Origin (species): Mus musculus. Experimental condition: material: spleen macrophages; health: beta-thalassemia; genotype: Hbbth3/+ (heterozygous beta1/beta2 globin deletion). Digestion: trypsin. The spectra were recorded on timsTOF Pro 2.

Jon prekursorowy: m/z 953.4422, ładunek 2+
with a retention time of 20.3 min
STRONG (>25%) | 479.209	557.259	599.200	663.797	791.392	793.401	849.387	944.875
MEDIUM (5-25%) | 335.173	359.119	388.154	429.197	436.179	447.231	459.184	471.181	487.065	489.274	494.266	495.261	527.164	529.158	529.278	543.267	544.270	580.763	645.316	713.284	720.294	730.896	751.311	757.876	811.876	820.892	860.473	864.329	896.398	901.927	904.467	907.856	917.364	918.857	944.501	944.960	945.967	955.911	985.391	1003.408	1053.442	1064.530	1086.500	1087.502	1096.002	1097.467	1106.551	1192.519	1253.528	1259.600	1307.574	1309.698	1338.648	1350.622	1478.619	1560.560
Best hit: AVEEQGDDASIPEAM[Oxidation]LSK 0.90
Modifications: oxidation on M15
Mass error: +1.3 ppm
Explained intensity: 18%
Cleavages seen: 5 of 17
From protein: DNA replication ATP-dependent helicase/nuclease DNA2 (Dna2, Q6ZQJ5)
Residues: 409-426
Measured neutral mass: 1904.870 Da
Interpreted peaks:
y7 791.392
b5 557.259
y8 904.467
y4 494.266
b10-NH3 985.391
b4 429.197
b11-H2O 1097.467